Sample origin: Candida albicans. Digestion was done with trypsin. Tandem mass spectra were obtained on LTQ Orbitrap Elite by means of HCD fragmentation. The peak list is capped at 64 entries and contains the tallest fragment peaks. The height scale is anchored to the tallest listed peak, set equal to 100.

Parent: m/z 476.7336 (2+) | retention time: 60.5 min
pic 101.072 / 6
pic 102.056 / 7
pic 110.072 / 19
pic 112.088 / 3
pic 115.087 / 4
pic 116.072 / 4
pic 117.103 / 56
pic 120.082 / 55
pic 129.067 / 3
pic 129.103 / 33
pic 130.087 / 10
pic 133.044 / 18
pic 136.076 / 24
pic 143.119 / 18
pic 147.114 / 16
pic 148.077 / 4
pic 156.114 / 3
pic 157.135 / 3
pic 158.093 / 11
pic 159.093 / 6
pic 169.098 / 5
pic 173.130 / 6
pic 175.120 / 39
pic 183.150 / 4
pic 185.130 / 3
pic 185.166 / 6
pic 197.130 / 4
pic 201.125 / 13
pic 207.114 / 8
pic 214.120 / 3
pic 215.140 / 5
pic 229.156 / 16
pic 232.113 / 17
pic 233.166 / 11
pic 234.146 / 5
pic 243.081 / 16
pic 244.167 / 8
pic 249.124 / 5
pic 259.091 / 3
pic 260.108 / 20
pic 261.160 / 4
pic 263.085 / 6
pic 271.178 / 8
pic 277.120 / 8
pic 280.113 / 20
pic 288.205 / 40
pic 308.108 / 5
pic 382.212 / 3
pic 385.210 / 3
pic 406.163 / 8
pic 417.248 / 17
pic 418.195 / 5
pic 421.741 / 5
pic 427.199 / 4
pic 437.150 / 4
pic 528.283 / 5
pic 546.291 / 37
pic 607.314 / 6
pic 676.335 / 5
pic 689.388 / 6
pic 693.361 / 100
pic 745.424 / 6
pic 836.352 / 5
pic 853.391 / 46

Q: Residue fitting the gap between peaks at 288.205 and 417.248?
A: The step is 129.043; glutamate (E) has residue mass 129.043 and matches it.

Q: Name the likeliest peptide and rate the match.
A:
* VC[+57.0215]FEELR (99%)

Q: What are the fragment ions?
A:
m/z 175.120: y1+
m/z 288.205: y2+
m/z 417.248: y3+
m/z 546.291: y4+
m/z 693.361: y5+
m/z 853.391: y6+
m/z 427.199: y6++
m/z 260.108: b2+
m/z 158.093: y1-NH3+
m/z 271.178: y2-NH3+
m/z 528.283: y4-H2O+
m/z 676.335: y5-NH3+
m/z 418.195: y6-H2O++
m/z 232.113: a2+
m/z 249.124: int FE-CO
m/z 259.091: int EE
m/z 277.120: int FE
m/z 280.113: int C[+57.0215]F-CO
m/z 308.108: int C[+57.0215]F
m/z 406.163: int FEE
m/z 437.150: int C[+57.0215]FE
m/z 102.056: imm(E)
m/z 112.088: imm(R-NH3)
m/z 120.082: imm(F)
m/z 133.044: imm(C(cam))

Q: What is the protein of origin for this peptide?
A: 2,4-dienoyl-CoA reductase [(3E)-enoyl-CoA-producing] (SPS20, Q59SL5), residues 143 to 149.